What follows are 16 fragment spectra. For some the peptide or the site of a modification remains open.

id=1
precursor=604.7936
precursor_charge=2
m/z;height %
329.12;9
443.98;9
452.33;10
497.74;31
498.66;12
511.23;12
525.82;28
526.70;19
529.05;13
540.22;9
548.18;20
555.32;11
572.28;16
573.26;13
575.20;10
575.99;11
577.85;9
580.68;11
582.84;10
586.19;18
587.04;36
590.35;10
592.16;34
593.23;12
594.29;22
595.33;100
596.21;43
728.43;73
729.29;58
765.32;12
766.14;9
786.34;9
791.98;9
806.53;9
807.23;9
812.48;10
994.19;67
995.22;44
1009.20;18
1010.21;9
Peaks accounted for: no ion series assigned
Possible identities: no reliable match

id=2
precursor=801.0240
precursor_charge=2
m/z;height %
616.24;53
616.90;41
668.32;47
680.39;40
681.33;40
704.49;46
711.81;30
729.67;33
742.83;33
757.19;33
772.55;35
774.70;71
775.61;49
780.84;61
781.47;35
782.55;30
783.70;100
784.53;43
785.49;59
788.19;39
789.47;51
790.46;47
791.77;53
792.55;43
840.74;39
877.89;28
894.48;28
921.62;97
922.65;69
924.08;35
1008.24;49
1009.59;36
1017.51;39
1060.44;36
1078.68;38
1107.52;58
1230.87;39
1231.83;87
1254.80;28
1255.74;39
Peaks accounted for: no ion series assigned
Possible identities: unknown

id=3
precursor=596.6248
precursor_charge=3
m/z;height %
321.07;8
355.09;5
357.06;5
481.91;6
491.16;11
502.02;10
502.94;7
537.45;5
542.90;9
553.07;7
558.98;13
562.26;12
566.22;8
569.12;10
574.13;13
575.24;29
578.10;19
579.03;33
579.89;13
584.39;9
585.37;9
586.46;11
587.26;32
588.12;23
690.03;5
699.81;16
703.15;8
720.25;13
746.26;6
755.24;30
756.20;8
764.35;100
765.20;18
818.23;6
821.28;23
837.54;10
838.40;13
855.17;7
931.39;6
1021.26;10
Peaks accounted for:
- y5, 574.13
- y7 +DE, 818.23
- y8 +L, 931.39
- y9+++ +H, 357.06
- y12++ +TQT, 699.81
- y13++ +E, 764.35
- y14+++ +M(+15.99), 558.98
- b4, 491.16
- b6 +QT, 720.25
- y6 or b6-NH3, 703.15
Possible identities: {"LM(+15.99)ETQTHLDEASQIR": "confident"}
Modifications: oxidation on M2; Chemical formula: C73H122N22O28S; Monoisotopic mass: 1786.8520 Da; Mass error: +0.3 ppm; Matched intensity: 33%; Backbone bonds with an ion: 8 of 14; Residues the ladder does not order: Q5-T6, D9-E10, A11-R15

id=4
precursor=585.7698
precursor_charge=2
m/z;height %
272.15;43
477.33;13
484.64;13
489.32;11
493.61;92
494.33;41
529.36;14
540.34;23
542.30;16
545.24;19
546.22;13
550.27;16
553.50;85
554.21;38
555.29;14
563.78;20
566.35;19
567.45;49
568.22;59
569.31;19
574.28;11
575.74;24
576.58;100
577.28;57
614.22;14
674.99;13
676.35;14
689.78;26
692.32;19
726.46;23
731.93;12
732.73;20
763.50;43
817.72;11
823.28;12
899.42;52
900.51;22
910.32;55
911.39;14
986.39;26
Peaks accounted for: no ion series assigned
Possible identities: no reliable match

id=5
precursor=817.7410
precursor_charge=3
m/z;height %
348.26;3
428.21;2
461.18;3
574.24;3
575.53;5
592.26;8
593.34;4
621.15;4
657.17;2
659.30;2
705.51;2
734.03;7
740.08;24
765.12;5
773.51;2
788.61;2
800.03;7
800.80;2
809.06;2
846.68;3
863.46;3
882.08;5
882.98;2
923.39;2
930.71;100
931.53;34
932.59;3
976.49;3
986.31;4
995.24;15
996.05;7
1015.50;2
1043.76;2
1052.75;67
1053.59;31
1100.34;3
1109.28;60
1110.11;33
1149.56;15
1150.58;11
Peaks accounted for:
- y4, 428.21
- y13++, 765.12
- y14++ +Y, 846.68
- y15++ +A, 882.08
- y16++ +P, 930.71
- y17++ +E, 995.24
- y18++ +D, 1052.75
- y19++ +I, 1109.28
- y19+++, 740.08
- b3 +SFI, 348.26
- b5 +DE, 592.26
- b8 +PAY, 923.39
- b13++, 788.61
- b5-H2O, 574.24
- b5 isotope, 593.34
Possible identities: {"SFIDEPAYTDLHWGMFIPAIK": "confident"}
Modifications: none; Chemical formula: C117H167N25O31S; Monoisotopic mass: 2450.1981 Da; Mass error: +1.3 ppm; Matched intensity: 62%; Backbone bonds with an ion: 9 of 20; Residues the ladder does not order: S1-F2, T9-W13, G14-I17, P18-K21

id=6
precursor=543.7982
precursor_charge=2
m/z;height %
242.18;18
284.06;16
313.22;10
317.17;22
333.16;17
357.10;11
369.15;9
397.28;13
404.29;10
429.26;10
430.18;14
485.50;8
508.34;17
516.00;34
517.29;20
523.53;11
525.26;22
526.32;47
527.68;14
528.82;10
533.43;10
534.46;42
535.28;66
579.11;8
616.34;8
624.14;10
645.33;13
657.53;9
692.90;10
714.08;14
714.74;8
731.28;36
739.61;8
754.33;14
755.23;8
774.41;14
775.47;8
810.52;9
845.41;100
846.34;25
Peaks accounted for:
- y3 +SAR, 333.16
- y4 +A, 404.29
- y5 +L, 517.29
- y6 +Q, 645.33
- y7 +E, 774.41
- y8 +A, 845.41
- b2 +LQ, 242.18
- b3 +A, 313.22
- b7, 754.33
- p-H2O++, 534.46
- b7 isotope, 755.23
- y7 isotope, 775.47
- y8 isotope, 846.34
Possible identities: {"LQAEQLASAR": "fairly confident"}
Modifications: none; Chemical formula: C45H79N15O16; Monoisotopic mass: 1085.5829 Da; Mass error: -1.0 ppm; Matched intensity: 40%; Backbone bonds with an ion: 6 of 9; Residues the ladder does not order: L1-Q2, S8-R10

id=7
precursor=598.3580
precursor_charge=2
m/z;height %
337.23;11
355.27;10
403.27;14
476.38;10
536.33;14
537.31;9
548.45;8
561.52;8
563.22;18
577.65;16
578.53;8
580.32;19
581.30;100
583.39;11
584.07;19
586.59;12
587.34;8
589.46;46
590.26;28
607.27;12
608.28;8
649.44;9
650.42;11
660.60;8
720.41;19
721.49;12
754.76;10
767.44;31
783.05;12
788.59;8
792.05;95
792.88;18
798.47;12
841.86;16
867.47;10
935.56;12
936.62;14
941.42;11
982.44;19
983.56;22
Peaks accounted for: no ion series assigned
Possible identities: no peptide assigned

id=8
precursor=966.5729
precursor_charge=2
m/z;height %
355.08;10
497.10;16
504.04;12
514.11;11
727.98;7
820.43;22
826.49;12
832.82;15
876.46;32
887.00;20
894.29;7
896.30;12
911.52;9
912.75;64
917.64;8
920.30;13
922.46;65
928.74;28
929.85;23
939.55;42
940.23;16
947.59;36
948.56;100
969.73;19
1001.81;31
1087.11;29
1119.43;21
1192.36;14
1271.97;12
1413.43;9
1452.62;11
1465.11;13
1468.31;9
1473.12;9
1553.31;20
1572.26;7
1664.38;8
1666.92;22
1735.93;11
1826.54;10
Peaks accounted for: no ion series assigned
Possible identities: no reliable match

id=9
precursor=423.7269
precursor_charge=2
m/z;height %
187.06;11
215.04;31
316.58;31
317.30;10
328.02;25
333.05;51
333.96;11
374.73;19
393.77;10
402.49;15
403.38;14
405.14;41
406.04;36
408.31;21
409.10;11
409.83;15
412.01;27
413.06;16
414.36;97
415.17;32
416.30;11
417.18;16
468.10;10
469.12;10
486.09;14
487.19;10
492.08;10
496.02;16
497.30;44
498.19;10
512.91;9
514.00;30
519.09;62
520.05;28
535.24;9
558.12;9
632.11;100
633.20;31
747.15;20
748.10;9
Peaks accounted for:
- y3 +SAR, 333.05
- y4 +W, 519.09
- y5 +L, 632.11
- y5++, 316.58
- y6 +D, 747.15
- b2 +VD, 215.04
- b3 +L, 328.02
- b4 +W, 514.00
- b4-H2O, 496.02
- a2, 187.06
- p-H2O++, 414.36
- y4 isotope, 520.05
- y5 isotope, 633.20
- y6 isotope, 748.10
Possible identities: {"VDLWSAR": "tentative"}

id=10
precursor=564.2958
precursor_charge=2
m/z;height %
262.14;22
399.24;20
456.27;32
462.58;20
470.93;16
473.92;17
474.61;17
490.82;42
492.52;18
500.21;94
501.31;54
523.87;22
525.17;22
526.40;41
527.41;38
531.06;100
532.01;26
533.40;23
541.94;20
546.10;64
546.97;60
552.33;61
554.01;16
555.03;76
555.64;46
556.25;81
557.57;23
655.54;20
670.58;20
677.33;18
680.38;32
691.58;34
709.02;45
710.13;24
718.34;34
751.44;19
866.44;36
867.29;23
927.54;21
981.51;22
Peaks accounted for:
- y4, 456.27
- y6 +SH, 680.38
- y7 +A, 751.44
- y8 +D, 866.44
- y9++ +N, 490.82
- b2 +FN, 262.14
- b9, 981.51
- p-H2O++, 555.03
- y8 isotope, 867.29
Possible identities: {"FNDASHPLVK": "leaning"}

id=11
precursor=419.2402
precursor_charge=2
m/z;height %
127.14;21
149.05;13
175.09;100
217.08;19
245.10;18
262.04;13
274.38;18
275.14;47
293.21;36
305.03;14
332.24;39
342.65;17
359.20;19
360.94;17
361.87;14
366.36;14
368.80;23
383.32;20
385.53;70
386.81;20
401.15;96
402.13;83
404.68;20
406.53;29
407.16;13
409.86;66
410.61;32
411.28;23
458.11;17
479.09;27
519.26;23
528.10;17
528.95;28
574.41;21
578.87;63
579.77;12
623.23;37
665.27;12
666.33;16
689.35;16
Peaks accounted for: no ion series assigned
Possible identities: unidentified

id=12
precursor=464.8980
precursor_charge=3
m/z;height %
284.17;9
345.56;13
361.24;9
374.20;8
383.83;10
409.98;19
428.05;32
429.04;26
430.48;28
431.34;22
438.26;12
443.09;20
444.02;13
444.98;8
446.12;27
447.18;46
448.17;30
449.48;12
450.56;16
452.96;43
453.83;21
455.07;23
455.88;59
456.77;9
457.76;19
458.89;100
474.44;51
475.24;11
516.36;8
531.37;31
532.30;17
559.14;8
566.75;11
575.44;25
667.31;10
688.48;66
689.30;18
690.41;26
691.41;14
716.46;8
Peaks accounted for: no ion series assigned
Possible identities: unidentified

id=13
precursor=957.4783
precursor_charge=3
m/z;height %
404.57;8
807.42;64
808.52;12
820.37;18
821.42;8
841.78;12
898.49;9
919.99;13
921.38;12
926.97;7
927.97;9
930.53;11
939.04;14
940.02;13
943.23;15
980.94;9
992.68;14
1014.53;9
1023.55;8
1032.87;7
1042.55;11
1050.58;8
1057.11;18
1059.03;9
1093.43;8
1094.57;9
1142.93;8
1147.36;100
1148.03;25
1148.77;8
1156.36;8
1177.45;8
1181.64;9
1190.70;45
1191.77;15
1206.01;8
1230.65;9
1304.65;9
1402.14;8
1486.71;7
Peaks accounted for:
- y7, 807.42
- y7++, 404.57
- y18++, 992.68
- y21++ +PIV, 1147.36
- y22++ +S, 1190.70
- y24++ +DL, 1304.65
- y22-H2O++, 1181.64
- b19-H2O++, 1023.55
- y7 isotope, 808.52
Possible identities: {"FDDLSPIVSVTSNFDDVLVPPDHVSR": "tentative"}

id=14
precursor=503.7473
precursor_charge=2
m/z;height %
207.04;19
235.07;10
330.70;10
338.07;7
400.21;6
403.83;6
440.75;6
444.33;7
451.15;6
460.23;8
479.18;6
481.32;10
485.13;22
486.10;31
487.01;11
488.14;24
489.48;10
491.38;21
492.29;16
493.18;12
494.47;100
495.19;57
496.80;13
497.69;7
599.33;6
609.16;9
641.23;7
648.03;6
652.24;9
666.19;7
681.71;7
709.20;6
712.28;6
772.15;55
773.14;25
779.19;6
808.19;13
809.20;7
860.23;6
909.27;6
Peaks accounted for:
- y5, 609.16
- y6 +Y, 772.15
- y7++ +F, 460.23
- b2 +SF, 235.07
- b7, 860.23
- a2, 207.04
- p-H2O++, 494.47
- y6 isotope, 773.14
Possible identities: {"SFYYVAEK": "tentative"}

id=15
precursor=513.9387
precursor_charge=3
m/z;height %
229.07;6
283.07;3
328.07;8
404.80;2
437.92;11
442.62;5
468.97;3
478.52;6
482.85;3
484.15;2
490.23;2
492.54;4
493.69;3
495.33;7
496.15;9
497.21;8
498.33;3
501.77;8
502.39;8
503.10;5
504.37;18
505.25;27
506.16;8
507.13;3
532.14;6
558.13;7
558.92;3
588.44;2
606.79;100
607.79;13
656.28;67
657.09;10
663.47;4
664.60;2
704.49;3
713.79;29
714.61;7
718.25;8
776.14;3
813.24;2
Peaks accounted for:
- y11++, 606.79
- y12++ +V, 656.28
- y12+++, 437.92
- y13++ +D, 713.79
- b2 +ID, 229.07
- b3 +V, 328.07
- b9++, 505.25
- b9-H2O++, 496.15
Possible identities: {"IDVPEEGRLPDATK": "fairly confident"}
Modifications: none; Chemical formula: C66H110N18O24; Monoisotopic mass: 1538.7940 Da; Mass error: +0.2 ppm; Matched intensity: 60%; Backbone bonds with an ion: 4 of 13; Residues the ladder does not order: P4-L9, P10-K14

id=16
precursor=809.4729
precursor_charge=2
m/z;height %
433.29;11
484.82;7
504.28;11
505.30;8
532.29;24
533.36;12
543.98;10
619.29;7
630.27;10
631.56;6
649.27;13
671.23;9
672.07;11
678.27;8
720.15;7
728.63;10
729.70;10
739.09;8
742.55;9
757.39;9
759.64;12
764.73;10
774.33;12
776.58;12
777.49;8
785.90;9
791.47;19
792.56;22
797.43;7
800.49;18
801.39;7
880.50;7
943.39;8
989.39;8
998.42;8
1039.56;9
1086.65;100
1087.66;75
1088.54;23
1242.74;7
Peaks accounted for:
- y5, 649.27
- y9, 1086.65
- y9++, 543.98
- y11 +GV, 1242.74
- b4, 433.29
- b5 +V, 532.29
- b7 +PQ, 757.39
- a5, 504.28
- p-H2O++, 800.49
- y9 isotope, 1087.66
Possible identities: {"YLVGVPQVLLDFVR": "fairly confident"}
Modifications: none; Chemical formula: C78H124N18O19; Monoisotopic mass: 1616.9290 Da; Mass error: +1.4 ppm; Matched intensity: 48%; Backbone bonds with an ion: 5 of 13; Residues the ladder does not order: Y1-V3, P6-Q7, V8-L9, L10-R14

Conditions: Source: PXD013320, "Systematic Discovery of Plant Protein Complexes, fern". Source organism: Ceratopteris richardii. Digestion: trypsin. The instrument used was Orbitrap Fusion. Low-resolution MS/MS; allow 0.5 m/z on fragment masses.